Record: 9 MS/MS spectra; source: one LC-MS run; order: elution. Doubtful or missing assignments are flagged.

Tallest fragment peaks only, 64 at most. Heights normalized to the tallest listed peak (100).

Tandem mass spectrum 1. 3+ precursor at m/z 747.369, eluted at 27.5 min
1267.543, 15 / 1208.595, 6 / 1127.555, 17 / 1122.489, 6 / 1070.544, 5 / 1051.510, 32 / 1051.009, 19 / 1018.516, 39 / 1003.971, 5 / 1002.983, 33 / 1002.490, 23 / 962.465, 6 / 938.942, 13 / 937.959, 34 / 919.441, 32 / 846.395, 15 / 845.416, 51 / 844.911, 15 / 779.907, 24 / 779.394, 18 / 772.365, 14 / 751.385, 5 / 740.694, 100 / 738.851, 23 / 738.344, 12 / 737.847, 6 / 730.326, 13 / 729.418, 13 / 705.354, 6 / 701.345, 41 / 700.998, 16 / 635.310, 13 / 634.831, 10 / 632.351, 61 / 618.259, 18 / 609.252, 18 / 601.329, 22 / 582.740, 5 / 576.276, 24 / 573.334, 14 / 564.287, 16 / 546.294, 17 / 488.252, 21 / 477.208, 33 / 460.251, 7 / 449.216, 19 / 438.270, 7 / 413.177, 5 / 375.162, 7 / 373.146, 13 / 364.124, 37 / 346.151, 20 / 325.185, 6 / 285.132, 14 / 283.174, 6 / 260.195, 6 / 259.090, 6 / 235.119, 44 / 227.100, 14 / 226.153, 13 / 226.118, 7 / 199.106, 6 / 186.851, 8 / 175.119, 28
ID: HPEWMGPYLGPKPSDENKR selected as M+2
Confidence: 0.99
Calculated monoisotopic mass: 2237.0688 Da
Matched intensity: 40%
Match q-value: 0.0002
Marked peaks:
1267.543, 15 unassigned / 1208.595, 6 unassigned / 1127.555, 17 y10 / 1122.489, 6 unassigned / 1070.544, 5 y9 / 1051.510, 32 y18^2 iso1 / 1051.009, 19 y18^2 / 1018.516, 39 unassigned / 1003.971, 5 unassigned / 1002.983, 33 y17^2 iso1 / 1002.490, 23 y17^2 / 962.465, 6 unassigned / 938.942, 13 unassigned / 937.959, 34 y16^2 / 919.441, 32 unassigned / 846.395, 15 unassigned / 845.416, 51 y7 / 844.911, 15 y15^2 / 779.907, 24 unassigned / 779.394, 18 y14^2 / 772.365, 14 unassigned / 751.385, 5 unassigned / 740.694, 100 p-H2O^3 / 738.851, 23 unassigned / 738.344, 12 unassigned / 737.847, 6 unassigned / 730.326, 13 unassigned / 729.418, 13 unassigned / 705.354, 6 unassigned / 701.345, 41 unassigned / 700.998, 16 unassigned / 635.310, 13 unassigned / 634.831, 10 unassigned / 632.351, 61 unassigned / 618.259, 18 unassigned / 609.252, 18 unassigned / 601.329, 22 unassigned / 582.740, 5 unassigned / 576.276, 24 unassigned / 573.334, 14 unassigned / 564.287, 16 y10^2 / 546.294, 17 y4 / 488.252, 21 unassigned / 477.208, 33 unassigned / 460.251, 7 unassigned / 449.216, 19 unassigned / 438.270, 7 unassigned / 413.177, 5 int PEW / 375.162, 7 unassigned / 373.146, 13 unassigned / 364.124, 37 unassigned / 346.151, 20 b3-H2O / 325.185, 6 unassigned / 285.132, 14 unassigned / 283.174, 6 int GPK / 260.195, 6 unassigned / 259.090, 6 unassigned / 235.119, 44 b2 / 227.100, 14 unassigned / 226.153, 13 unassigned / 226.118, 7 unassigned / 199.106, 6 unassigned / 186.851, 8 unassigned / 175.119, 28 y1

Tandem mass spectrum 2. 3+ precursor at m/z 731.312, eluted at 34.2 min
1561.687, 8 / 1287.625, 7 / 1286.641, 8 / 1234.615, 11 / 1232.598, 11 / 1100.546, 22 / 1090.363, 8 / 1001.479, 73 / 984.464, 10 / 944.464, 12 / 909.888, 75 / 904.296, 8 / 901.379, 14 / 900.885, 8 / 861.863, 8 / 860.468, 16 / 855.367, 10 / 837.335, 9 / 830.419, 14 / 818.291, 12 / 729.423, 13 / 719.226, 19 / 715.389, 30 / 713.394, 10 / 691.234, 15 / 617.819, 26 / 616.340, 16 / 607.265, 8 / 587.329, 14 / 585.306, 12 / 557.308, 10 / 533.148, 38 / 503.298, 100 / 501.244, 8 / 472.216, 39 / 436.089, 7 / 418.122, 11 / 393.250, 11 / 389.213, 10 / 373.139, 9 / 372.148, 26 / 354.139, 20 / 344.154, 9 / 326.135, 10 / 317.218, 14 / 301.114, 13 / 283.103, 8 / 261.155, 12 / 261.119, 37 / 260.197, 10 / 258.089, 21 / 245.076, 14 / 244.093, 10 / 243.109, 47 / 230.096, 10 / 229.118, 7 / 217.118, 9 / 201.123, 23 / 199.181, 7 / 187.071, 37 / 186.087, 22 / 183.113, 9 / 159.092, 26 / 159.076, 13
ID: ADGQPC[Carbamidomethyl]C[Carbamidomethyl]DWVGNDGAGHFVK selected as M+2
Confidence: 0.99
Calculated monoisotopic mass: 2188.9055 Da
Matched intensity: 50%
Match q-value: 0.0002
Marked peaks:
1561.687, 8 y14 / 1287.625, 7 unassigned / 1286.641, 8 y12 / 1234.615, 11 unassigned / 1232.598, 11 unassigned / 1100.546, 22 y11 / 1090.363, 8 b9 / 1001.479, 73 y10 / 984.464, 10 y10-NH3 / 944.464, 12 y9 / 909.888, 75 y16^2 / 904.296, 8 b8 / 901.379, 14 y16-NH3^2 / 900.885, 8 y16-H2O^2 / 861.863, 8 unassigned / 860.468, 16 unassigned / 855.367, 10 unassigned / 837.335, 9 unassigned / 830.419, 14 y8 / 818.291, 12 int PC[Carbamidomethyl]C[Carbamidomethyl]DWV / 729.423, 13 unassigned / 719.226, 19 int PC[Carbamidomethyl]C[Carbamidomethyl]DW / 715.389, 30 y7 / 713.394, 10 unassigned / 691.234, 15 unassigned / 617.819, 26 unassigned / 616.340, 16 unassigned / 607.265, 8 unassigned / 587.329, 14 y5 / 585.306, 12 unassigned / 557.308, 10 unassigned / 533.148, 38 int PC[Carbamidomethyl]C[Carbamidomethyl]D / 503.298, 100 unassigned / 501.244, 8 y10^2 / 472.216, 39 unassigned / 436.089, 7 unassigned / 418.122, 11 int PC[Carbamidomethyl]C[Carbamidomethyl] / 393.250, 11 y3 / 389.213, 10 unassigned / 373.139, 9 unassigned / 372.148, 26 b4 / 354.139, 20 b4-H2O / 344.154, 9 a4 / 326.135, 10 unassigned / 317.218, 14 unassigned / 301.114, 13 int DGQ / 283.103, 8 unassigned / 261.155, 12 unassigned / 261.119, 37 unassigned / 260.197, 10 unassigned / 258.089, 21 unassigned / 245.076, 14 unassigned / 244.093, 10 b3 / 243.109, 47 unassigned / 230.096, 10 unassigned / 229.118, 7 unassigned / 217.118, 9 unassigned / 201.123, 23 unassigned / 199.181, 7 unassigned / 187.071, 37 b2 / 186.087, 22 int GAG / 183.113, 9 unassigned / 159.092, 26 immonium W / 159.076, 13 a2

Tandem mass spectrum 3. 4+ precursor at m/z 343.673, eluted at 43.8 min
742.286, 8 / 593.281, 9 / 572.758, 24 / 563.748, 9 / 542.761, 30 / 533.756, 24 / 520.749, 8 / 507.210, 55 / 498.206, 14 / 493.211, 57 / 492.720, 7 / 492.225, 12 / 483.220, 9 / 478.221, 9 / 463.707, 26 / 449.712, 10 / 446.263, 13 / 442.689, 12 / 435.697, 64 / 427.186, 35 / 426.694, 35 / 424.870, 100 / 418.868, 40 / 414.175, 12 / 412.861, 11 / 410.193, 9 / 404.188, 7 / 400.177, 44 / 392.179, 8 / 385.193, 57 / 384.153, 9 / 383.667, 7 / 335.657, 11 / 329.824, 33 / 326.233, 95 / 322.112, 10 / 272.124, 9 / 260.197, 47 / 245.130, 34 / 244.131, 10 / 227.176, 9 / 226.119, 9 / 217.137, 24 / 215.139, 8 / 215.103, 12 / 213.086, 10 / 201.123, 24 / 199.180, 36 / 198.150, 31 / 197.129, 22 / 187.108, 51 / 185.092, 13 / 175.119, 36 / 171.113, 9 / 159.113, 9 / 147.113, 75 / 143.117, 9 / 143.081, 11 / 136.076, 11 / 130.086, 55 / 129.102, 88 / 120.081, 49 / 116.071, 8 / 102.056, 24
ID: VSTTLSGLEGELK, carrying a calcium ion in place of two protons (+37.947 Da) at an undetermined site
Confidence: 0.90
Marked peaks:
742.286, 8 unassigned / 593.281, 9 y11^2 / 572.758, 24 unassigned / 563.748, 9 unassigned / 542.761, 30 y10^2 / 533.756, 24 y10-H2O^2 / 520.749, 8 unassigned / 507.210, 55 unassigned / 498.206, 14 unassigned / 493.211, 57 unassigned / 492.720, 7 unassigned / 492.225, 12 unassigned / 483.220, 9 unassigned / 478.221, 9 unassigned / 463.707, 26 unassigned / 449.712, 10 unassigned / 446.263, 13 y4 / 442.689, 12 unassigned / 435.697, 64 y8^2 / 427.186, 35 y8-NH3^2 / 426.694, 35 y8-H2O^2 / 424.870, 100 unassigned / 418.868, 40 unassigned / 414.175, 12 unassigned / 412.861, 11 unassigned / 410.193, 9 unassigned / 404.188, 7 unassigned / 400.177, 44 unassigned / 392.179, 8 y7^2 / 385.193, 57 unassigned / 384.153, 9 unassigned / 383.667, 7 y7-NH3^2 / 335.657, 11 unassigned / 329.824, 33 unassigned / 326.233, 95 unassigned / 322.112, 10 unassigned / 272.124, 9 unassigned / 260.197, 47 y2 / 245.130, 34 unassigned / 244.131, 10 unassigned / 227.176, 9 unassigned / 226.119, 9 unassigned / 217.137, 24 unassigned / 215.139, 8 unassigned / 215.103, 12 unassigned / 213.086, 10 unassigned / 201.123, 24 unassigned / 199.180, 36 unassigned / 198.150, 31 unassigned / 197.129, 22 unassigned / 187.108, 51 b2 / 185.092, 13 unassigned / 175.119, 36 unassigned / 171.113, 9 unassigned / 159.113, 9 a2 / 147.113, 75 y1 / 143.117, 9 unassigned / 143.081, 11 unassigned / 136.076, 11 unassigned / 130.086, 55 y1-NH3 / 129.102, 88 y1-H2O / 120.081, 49 unassigned / 116.071, 8 unassigned / 102.056, 24 immonium E

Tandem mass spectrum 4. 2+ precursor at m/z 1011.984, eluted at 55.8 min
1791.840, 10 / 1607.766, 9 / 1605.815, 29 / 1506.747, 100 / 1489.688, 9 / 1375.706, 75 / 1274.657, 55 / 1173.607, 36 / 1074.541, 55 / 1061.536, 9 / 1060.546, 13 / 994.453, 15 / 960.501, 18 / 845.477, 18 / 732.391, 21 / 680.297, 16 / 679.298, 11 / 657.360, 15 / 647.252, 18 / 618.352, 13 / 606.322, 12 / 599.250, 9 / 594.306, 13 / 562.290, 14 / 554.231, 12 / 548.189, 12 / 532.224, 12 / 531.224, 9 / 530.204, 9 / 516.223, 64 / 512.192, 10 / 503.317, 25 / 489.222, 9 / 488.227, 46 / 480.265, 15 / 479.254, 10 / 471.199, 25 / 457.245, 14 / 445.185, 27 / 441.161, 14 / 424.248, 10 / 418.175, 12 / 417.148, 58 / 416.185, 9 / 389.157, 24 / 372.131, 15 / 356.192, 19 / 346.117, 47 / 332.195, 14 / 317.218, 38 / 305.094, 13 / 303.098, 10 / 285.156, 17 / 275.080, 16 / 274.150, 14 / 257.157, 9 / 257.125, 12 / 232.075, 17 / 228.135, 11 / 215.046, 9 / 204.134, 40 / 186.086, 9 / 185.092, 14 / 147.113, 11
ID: AC[Carbamidomethyl]GGAVMTTVNDLNDSVLGK selected as M+1
Confidence: 0.99
Calculated monoisotopic mass: 2020.9558 Da
Matched intensity: 56%
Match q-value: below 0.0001
Marked peaks:
1791.840, 10 unassigned / 1607.766, 9 unassigned / 1605.815, 29 y15 / 1506.747, 100 y14 / 1489.688, 9 unassigned / 1375.706, 75 y13 / 1274.657, 55 y12 / 1173.607, 36 y11 / 1074.541, 55 y10 / 1061.536, 9 unassigned / 1060.546, 13 unassigned / 994.453, 15 unassigned / 960.501, 18 y9 / 845.477, 18 y8 / 732.391, 21 y7 / 680.297, 16 unassigned / 679.298, 11 unassigned / 657.360, 15 unassigned / 647.252, 18 unassigned / 618.352, 13 y6 / 606.322, 12 unassigned / 599.250, 9 unassigned / 594.306, 13 unassigned / 562.290, 14 unassigned / 554.231, 12 unassigned / 548.189, 12 unassigned / 532.224, 12 unassigned / 531.224, 9 unassigned / 530.204, 9 unassigned / 516.223, 64 b6 / 512.192, 10 unassigned / 503.317, 25 y5 / 489.222, 9 unassigned / 488.227, 46 a6 / 480.265, 15 unassigned / 479.254, 10 unassigned / 471.199, 25 unassigned / 457.245, 14 unassigned / 445.185, 27 unassigned / 441.161, 14 unassigned / 424.248, 10 unassigned / 418.175, 12 unassigned / 417.148, 58 unassigned / 416.185, 9 unassigned / 389.157, 24 unassigned / 372.131, 15 unassigned / 356.192, 19 unassigned / 346.117, 47 b4 / 332.195, 14 unassigned / 317.218, 38 y3 / 305.094, 13 unassigned / 303.098, 10 unassigned / 285.156, 17 int GGAV / 275.080, 16 int C[Carbamidomethyl]GG / 274.150, 14 unassigned / 257.157, 9 unassigned / 257.125, 12 unassigned / 232.075, 17 b2 / 228.135, 11 int LN / 215.046, 9 unassigned / 204.134, 40 y2 / 186.086, 9 int GGA / 185.092, 14 unassigned / 147.113, 11 y1

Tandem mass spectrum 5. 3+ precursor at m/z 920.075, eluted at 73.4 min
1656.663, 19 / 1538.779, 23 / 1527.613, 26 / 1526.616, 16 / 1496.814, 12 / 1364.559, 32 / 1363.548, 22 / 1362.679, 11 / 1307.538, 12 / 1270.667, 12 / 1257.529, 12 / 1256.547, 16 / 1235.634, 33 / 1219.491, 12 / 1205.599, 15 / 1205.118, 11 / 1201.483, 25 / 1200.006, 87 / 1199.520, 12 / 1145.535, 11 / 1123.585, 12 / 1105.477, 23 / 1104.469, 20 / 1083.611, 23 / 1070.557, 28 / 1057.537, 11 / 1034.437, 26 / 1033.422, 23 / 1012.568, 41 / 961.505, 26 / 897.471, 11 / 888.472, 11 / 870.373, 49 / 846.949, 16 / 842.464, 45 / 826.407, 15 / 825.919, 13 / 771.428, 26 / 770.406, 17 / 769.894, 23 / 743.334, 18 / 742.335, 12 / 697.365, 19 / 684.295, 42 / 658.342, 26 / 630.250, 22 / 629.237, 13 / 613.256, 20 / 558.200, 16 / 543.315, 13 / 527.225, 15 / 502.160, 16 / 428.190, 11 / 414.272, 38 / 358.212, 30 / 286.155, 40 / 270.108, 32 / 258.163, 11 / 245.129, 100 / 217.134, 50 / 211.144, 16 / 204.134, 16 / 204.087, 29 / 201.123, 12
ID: FPIPEC[Carbamidomethyl]DKLEYGSDAYWAC[Carbamidomethyl]FMR selected as M+3
Confidence: 0.90
Calculated monoisotopic mass: 2754.1917 Da
Matched intensity: 37%
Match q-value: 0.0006
Marked peaks:
1656.663, 19 unassigned / 1538.779, 23 unassigned / 1527.613, 26 y12 iso1 / 1526.616, 16 y12 / 1496.814, 12 unassigned / 1364.559, 32 y11 iso1 / 1363.548, 22 y11 / 1362.679, 11 unassigned / 1307.538, 12 unassigned / 1270.667, 12 unassigned / 1257.529, 12 unassigned / 1256.547, 16 unassigned / 1235.634, 33 unassigned / 1219.491, 12 y9 / 1205.599, 15 unassigned / 1205.118, 11 unassigned / 1201.483, 25 y9-H2O / 1200.006, 87 unassigned / 1199.520, 12 y19^2 / 1145.535, 11 unassigned / 1123.585, 12 unassigned / 1105.477, 23 y8 iso1 / 1104.469, 20 y8 / 1083.611, 23 unassigned / 1070.557, 28 unassigned / 1057.537, 11 unassigned / 1034.437, 26 unassigned / 1033.422, 23 y7 / 1012.568, 41 unassigned / 961.505, 26 unassigned / 897.471, 11 unassigned / 888.472, 11 unassigned / 870.373, 49 y6 / 846.949, 16 unassigned / 842.464, 45 unassigned / 826.407, 15 unassigned / 825.919, 13 unassigned / 771.428, 26 unassigned / 770.406, 17 unassigned / 769.894, 23 unassigned / 743.334, 18 int PEC[Carbamidomethyl]DKL / 742.335, 12 unassigned / 697.365, 19 unassigned / 684.295, 42 y5 / 658.342, 26 unassigned / 630.250, 22 int PEC[Carbamidomethyl]DK / 629.237, 13 unassigned / 613.256, 20 y4 / 558.200, 16 unassigned / 543.315, 13 unassigned / 527.225, 15 unassigned / 502.160, 16 int PEC[Carbamidomethyl]D / 428.190, 11 unassigned / 414.272, 38 unassigned / 358.212, 30 b3 / 286.155, 40 unassigned / 270.108, 32 unassigned / 258.163, 11 unassigned / 245.129, 100 b2 / 217.134, 50 a2 / 211.144, 16 unassigned / 204.134, 16 unassigned / 204.087, 29 unassigned / 201.123, 12 unassigned

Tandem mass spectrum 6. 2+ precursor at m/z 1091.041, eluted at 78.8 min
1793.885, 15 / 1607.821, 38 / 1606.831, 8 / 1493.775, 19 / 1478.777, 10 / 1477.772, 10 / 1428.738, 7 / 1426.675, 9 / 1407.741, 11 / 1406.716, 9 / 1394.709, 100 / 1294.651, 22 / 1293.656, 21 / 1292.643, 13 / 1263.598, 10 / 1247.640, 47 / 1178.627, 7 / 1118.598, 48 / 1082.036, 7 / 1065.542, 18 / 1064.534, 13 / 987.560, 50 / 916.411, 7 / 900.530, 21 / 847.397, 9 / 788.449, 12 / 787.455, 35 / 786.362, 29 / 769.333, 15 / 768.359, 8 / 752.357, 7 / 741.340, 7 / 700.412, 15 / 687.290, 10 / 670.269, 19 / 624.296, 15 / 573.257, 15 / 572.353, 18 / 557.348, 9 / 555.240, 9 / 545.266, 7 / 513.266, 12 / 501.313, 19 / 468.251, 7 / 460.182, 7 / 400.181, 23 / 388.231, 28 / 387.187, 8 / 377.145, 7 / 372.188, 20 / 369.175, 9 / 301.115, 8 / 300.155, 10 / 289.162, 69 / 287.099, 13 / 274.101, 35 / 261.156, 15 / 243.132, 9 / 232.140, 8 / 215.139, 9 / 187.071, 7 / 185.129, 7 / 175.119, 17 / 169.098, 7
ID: SGELGENVFEMSLSQALVGGR selected as M+1
Confidence: 0.99
Calculated monoisotopic mass: 2179.0579 Da
Matched intensity: 68%
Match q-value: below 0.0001
Marked peaks:
1793.885, 15 y17 / 1607.821, 38 y15 / 1606.831, 8 unassigned / 1493.775, 19 y14 / 1478.777, 10 unassigned / 1477.772, 10 unassigned / 1428.738, 7 unassigned / 1426.675, 9 unassigned / 1407.741, 11 unassigned / 1406.716, 9 unassigned / 1394.709, 100 y13 / 1294.651, 22 unassigned / 1293.656, 21 unassigned / 1292.643, 13 unassigned / 1263.598, 10 unassigned / 1247.640, 47 y12 / 1178.627, 7 unassigned / 1118.598, 48 y11 / 1082.036, 7 p-NH3^2 / 1065.542, 18 unassigned / 1064.534, 13 unassigned / 987.560, 50 y10 / 916.411, 7 b9-NH3 / 900.530, 21 y9 / 847.397, 9 unassigned / 788.449, 12 unassigned / 787.455, 35 unassigned / 786.362, 29 b8 / 769.333, 15 b8-NH3 / 768.359, 8 b8-H2O / 752.357, 7 unassigned / 741.340, 7 unassigned / 700.412, 15 y7 / 687.290, 10 b7 / 670.269, 19 b7-NH3 / 624.296, 15 unassigned / 573.257, 15 b6 / 572.353, 18 y6 / 557.348, 9 unassigned / 555.240, 9 b6-H2O / 545.266, 7 unassigned / 513.266, 12 unassigned / 501.313, 19 y5 / 468.251, 7 unassigned / 460.182, 7 unassigned / 400.181, 23 int GENV / 388.231, 28 y4 / 387.187, 8 b4 / 377.145, 7 unassigned / 372.188, 20 unassigned / 369.175, 9 b4-H2O / 301.115, 8 int GEN / 300.155, 10 int GEL / 289.162, 69 y3 / 287.099, 13 unassigned / 274.101, 35 b3 / 261.156, 15 unassigned / 243.132, 9 int EL / 232.140, 8 y2 / 215.139, 9 int EL-CO / 187.071, 7 int GE / 185.129, 7 int AL / 175.119, 17 y1 / 169.098, 7 unassigned

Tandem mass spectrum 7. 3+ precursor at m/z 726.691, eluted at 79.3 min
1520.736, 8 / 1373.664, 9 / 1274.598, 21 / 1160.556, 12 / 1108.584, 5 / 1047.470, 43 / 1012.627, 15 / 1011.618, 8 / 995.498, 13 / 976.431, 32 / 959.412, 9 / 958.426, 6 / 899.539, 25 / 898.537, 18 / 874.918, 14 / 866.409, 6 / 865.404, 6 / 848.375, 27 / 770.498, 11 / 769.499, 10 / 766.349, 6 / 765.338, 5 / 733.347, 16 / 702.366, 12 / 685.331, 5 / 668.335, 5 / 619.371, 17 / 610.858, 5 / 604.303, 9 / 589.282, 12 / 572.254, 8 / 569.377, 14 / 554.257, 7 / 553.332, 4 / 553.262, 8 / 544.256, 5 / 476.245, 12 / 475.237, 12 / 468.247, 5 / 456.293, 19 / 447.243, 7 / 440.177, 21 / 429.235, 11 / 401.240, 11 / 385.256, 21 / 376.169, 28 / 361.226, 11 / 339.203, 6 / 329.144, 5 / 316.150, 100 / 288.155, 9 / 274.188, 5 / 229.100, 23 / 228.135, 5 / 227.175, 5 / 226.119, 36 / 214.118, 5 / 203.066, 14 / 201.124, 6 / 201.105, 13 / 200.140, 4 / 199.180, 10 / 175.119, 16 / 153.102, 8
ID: SDLIPMFVNLAQDEQDSVR selected as M+1
Confidence: 0.99
Calculated monoisotopic mass: 2176.0470 Da
Matched intensity: 60%
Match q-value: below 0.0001
Marked peaks:
1520.736, 8 y13 / 1373.664, 9 y12 / 1274.598, 21 y11 / 1160.556, 12 y10 / 1108.584, 5 unassigned / 1047.470, 43 y9 / 1012.627, 15 unassigned / 1011.618, 8 unassigned / 995.498, 13 unassigned / 976.431, 32 y8 / 959.412, 9 y8-NH3 / 958.426, 6 y8-H2O / 899.539, 25 unassigned / 898.537, 18 unassigned / 874.918, 14 y15^2 / 866.409, 6 y15-NH3^2 / 865.404, 6 unassigned / 848.375, 27 y7 / 770.498, 11 unassigned / 769.499, 10 unassigned / 766.349, 6 unassigned / 765.338, 5 unassigned / 733.347, 16 y6 / 702.366, 12 int PMFVNL / 685.331, 5 unassigned / 668.335, 5 unassigned / 619.371, 17 unassigned / 610.858, 5 unassigned / 604.303, 9 y5 / 589.282, 12 int PMFVN / 572.254, 8 unassigned / 569.377, 14 unassigned / 554.257, 7 unassigned / 553.332, 4 unassigned / 553.262, 8 unassigned / 544.256, 5 unassigned / 476.245, 12 y4 / 475.237, 12 int PMFV / 468.247, 5 unassigned / 456.293, 19 unassigned / 447.243, 7 unassigned / 440.177, 21 unassigned / 429.235, 11 b4 / 401.240, 11 a4 / 385.256, 21 unassigned / 376.169, 28 int PMF / 361.226, 11 unassigned / 339.203, 6 unassigned / 329.144, 5 unassigned / 316.150, 100 b3 / 288.155, 9 a3 / 274.188, 5 y2 / 229.100, 23 int PM / 228.135, 5 int NL / 227.175, 5 int LI / 226.119, 36 unassigned / 214.118, 5 int VN / 203.066, 14 b2 / 201.124, 6 unassigned / 201.105, 13 int PM-CO / 200.140, 4 int NL-CO / 199.180, 10 int LI-CO / 175.119, 16 y1 / 153.102, 8 unassigned

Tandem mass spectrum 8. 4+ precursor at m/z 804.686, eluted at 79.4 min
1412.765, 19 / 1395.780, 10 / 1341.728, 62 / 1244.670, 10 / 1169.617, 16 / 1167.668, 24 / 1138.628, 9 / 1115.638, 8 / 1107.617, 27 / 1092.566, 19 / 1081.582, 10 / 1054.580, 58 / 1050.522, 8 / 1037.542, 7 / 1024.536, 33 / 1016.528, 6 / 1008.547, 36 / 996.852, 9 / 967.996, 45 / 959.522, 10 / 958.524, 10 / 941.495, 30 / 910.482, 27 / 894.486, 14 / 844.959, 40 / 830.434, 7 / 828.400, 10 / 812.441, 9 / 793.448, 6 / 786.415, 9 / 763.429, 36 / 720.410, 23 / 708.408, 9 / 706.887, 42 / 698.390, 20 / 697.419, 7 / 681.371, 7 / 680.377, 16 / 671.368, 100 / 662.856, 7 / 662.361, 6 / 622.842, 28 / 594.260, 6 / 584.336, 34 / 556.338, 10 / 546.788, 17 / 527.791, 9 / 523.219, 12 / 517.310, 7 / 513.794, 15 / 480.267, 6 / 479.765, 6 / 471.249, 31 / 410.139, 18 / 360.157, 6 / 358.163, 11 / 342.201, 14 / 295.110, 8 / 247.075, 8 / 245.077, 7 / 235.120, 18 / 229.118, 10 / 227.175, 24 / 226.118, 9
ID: LLDEIKDNLLLDMYIAPHVNTLYTQIR selected as M+1
Confidence: 0.99
Calculated monoisotopic mass: 3213.7108 Da
Matched intensity: 74%
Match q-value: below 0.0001
Marked peaks:
1412.765, 19 y12 / 1395.780, 10 b12 / 1341.728, 62 y11 / 1244.670, 10 y10 / 1169.617, 16 unassigned / 1167.668, 24 b10 / 1138.628, 9 unassigned / 1115.638, 8 unassigned / 1107.617, 27 y9 / 1092.566, 19 unassigned / 1081.582, 10 unassigned / 1054.580, 58 b9 / 1050.522, 8 unassigned / 1037.542, 7 unassigned / 1024.536, 33 y17^2 / 1016.528, 6 unassigned / 1008.547, 36 y8 / 996.852, 9 y25^3 / 967.996, 45 y16^2 / 959.522, 10 unassigned / 958.524, 10 unassigned / 941.495, 30 b8 / 910.482, 27 y15^2 / 894.486, 14 unassigned / 844.959, 40 y14^2 / 830.434, 7 unassigned / 828.400, 10 unassigned / 812.441, 9 unassigned / 793.448, 6 unassigned / 786.415, 9 unassigned / 763.429, 36 y13^2 / 720.410, 23 unassigned / 708.408, 9 unassigned / 706.887, 42 y12^2 / 698.390, 20 b12^2 / 697.419, 7 unassigned / 681.371, 7 unassigned / 680.377, 16 y5 / 671.368, 100 y11^2 / 662.856, 7 y11-NH3^2 / 662.361, 6 y5-H2O / 622.842, 28 y10^2 / 594.260, 6 unassigned / 584.336, 34 unassigned / 556.338, 10 unassigned / 546.788, 17 unassigned / 527.791, 9 b9^2 / 523.219, 12 int LDMY / 517.310, 7 y4 / 513.794, 15 unassigned / 480.267, 6 unassigned / 479.765, 6 unassigned / 471.249, 31 b4 / 410.139, 18 int DMY / 360.157, 6 int LDM / 358.163, 11 int LDE / 342.201, 14 b3 / 295.110, 8 int MY / 247.075, 8 int DM / 245.077, 7 int DE / 235.120, 18 int PH / 229.118, 10 int LD / 227.175, 24 b2 / 226.118, 9 unassigned

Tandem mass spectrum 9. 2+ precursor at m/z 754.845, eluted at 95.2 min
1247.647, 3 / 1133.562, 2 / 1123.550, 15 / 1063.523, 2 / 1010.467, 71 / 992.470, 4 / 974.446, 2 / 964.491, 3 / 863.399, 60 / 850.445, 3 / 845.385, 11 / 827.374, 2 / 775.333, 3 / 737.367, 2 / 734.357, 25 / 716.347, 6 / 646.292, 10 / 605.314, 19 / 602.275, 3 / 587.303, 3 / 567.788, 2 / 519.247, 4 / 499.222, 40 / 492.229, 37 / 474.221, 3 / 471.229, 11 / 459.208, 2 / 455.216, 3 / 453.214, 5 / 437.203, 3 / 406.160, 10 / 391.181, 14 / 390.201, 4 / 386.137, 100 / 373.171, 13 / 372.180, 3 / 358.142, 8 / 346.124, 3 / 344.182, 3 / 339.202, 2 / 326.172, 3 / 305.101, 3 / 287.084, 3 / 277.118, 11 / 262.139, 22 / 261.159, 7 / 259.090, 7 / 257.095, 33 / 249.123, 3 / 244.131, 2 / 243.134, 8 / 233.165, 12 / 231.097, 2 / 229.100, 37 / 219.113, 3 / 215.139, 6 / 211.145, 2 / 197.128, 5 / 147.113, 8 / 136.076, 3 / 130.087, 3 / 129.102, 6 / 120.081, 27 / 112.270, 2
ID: C[Pyro-carbamidomethyl]LELFEELTEDK
Confidence: 0.75
Marked peaks:
1247.647, 3 unassigned / 1133.562, 2 unassigned / 1123.550, 15 y9 / 1063.523, 2 unassigned / 1010.467, 71 y8 / 992.470, 4 unassigned / 974.446, 2 unassigned / 964.491, 3 unassigned / 863.399, 60 y7 / 850.445, 3 unassigned / 845.385, 11 y7-H2O / 827.374, 2 unassigned / 775.333, 3 b6 / 737.367, 2 unassigned / 734.357, 25 y6 / 716.347, 6 y6-H2O / 646.292, 10 b5 / 605.314, 19 y5 / 602.275, 3 unassigned / 587.303, 3 y5-H2O / 567.788, 2 unassigned / 519.247, 4 int ELFE / 499.222, 40 b4 / 492.229, 37 y4 / 474.221, 3 y4-H2O / 471.229, 11 a4 / 459.208, 2 int LTED / 455.216, 3 unassigned / 453.214, 5 unassigned / 437.203, 3 unassigned / 406.160, 10 int FEE / 391.181, 14 y3 / 390.201, 4 int ELF / 386.137, 100 b3 / 373.171, 13 y3-H2O / 372.180, 3 unassigned / 358.142, 8 a3 / 346.124, 3 int TED / 344.182, 3 int ELT / 339.202, 2 unassigned / 326.172, 3 int ELT-H2O / 305.101, 3 unassigned / 287.084, 3 unassigned / 277.118, 11 int FE / 262.139, 22 y2 / 261.159, 7 int LF / 259.090, 7 int EE / 257.095, 33 b2 / 249.123, 3 int FE-CO / 244.131, 2 y2-H2O / 243.134, 8 int LE / 233.165, 12 int LF-CO / 231.097, 2 int TE / 229.100, 37 a2 / 219.113, 3 unassigned / 215.139, 6 int LT / 211.145, 2 unassigned / 197.128, 5 int LT-H2O / 147.113, 8 y1 / 136.076, 3 unassigned / 130.087, 3 y1-NH3 / 129.102, 6 y1-H2O / 120.081, 27 immonium F / 112.270, 2 unassigned

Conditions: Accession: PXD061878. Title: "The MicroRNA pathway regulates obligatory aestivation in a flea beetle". Sample organism: Psylliodes chrysocephalus. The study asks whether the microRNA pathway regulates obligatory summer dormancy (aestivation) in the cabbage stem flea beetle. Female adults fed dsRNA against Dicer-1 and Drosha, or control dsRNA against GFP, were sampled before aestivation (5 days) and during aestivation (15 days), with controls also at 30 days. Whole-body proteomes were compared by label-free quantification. Sample details: material: whole body, adult females (pool of 4). Digestion enzyme: trypsin. Which instrument and fragmentation? Q Exactive and HCD.